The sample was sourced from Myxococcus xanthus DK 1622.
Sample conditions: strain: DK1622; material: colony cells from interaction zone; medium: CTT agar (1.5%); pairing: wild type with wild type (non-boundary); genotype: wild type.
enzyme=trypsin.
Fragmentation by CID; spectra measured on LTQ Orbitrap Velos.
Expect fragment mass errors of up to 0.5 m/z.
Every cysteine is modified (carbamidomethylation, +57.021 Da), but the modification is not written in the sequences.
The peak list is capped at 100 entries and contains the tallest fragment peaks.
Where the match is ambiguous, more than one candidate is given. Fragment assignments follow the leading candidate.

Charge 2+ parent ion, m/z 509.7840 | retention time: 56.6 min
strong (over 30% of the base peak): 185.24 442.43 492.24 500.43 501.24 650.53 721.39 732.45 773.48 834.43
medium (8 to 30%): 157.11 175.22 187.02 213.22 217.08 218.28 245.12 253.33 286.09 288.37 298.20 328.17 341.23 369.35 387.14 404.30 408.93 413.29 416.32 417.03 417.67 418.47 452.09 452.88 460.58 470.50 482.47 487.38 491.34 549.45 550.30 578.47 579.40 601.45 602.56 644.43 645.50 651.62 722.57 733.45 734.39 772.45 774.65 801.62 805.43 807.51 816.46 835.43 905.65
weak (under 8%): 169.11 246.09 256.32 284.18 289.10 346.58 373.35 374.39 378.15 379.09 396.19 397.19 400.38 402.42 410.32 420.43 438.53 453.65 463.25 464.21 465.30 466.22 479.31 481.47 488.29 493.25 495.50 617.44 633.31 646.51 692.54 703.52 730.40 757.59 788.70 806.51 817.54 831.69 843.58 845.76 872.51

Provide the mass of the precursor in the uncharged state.
Computed: 1017.553 Da. Method: (m/z − 1.00728) × 2.

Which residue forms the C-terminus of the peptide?
K (lysine).

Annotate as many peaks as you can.
y3 +AAK 289.10
y4 +M 420.43
y5 +E 549.45
y6 +T 650.53
y7 +A 721.39
y8 +L 834.43
y9 +A 905.65
b2 +LA 185.24
b3 +L 298.20
b4 +A 369.35
b5 +T 470.50
b7 +EM 730.40
b8 +A 801.62
b9 +A 872.51
y6-17 633.31
y7-18 703.52
y8-18 816.46
a2 157.11
a4 341.23
parent-18(2+) 501.24
y6+i 651.62
y7+i 722.57
y8+i 835.43

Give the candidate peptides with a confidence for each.
LALATEMAAK
Confidence: 0.99